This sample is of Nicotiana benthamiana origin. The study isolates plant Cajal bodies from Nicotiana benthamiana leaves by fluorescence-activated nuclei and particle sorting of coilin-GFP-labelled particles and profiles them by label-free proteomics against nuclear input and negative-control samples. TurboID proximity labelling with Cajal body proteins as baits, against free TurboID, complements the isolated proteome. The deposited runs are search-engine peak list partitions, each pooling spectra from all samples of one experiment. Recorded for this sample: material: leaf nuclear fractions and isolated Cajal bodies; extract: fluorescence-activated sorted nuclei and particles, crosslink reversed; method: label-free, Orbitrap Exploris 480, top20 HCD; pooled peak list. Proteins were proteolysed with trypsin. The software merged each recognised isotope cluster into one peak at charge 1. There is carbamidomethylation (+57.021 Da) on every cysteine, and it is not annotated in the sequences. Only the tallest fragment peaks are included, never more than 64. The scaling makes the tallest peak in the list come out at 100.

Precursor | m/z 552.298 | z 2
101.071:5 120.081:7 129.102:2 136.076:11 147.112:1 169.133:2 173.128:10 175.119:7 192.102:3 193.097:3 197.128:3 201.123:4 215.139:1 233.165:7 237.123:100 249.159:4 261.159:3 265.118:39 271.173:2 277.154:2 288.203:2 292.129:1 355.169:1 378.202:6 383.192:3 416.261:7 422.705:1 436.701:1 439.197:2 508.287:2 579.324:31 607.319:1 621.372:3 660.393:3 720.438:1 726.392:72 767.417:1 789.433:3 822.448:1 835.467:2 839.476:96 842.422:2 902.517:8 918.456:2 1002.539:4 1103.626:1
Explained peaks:
- y1+ +R, 175.12
- y2+ +L, 288.20
- y3+ +Q, 416.26
- y4+ +Y, 579.32
- y5+ +F, 726.39
- y6+ +L, 839.48
- y7+ +Y, 1002.54
- b2+ +TY, 265.12
- b3+ +L, 378.20
- y2-NH3+, 271.17
- y6-NH3+, 822.45
- a2+, 237.12
- int. LF-CO, 233.17
- int. YL-CO, 249.16
- int. LF, 261.16
- int. YL, 277.15
- int. YQ, 292.13
- int. FYQ, 439.20
- imm(Q), 101.07
- imm(F), 120.08
- imm(Y), 136.08
Likeliest peptide: TYLFYQLR
Reliability: 99%
Modified residues: none | Chemical formula: C54H78N12O13 | Calculated monoisotopic mass: 1102.5811 Da | Share of listed intensity explained: 86% | Bond coverage: 7 of 7 | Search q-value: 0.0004 | Measured neutral mass: 1102.581 Da | Order not shown by the fragments: none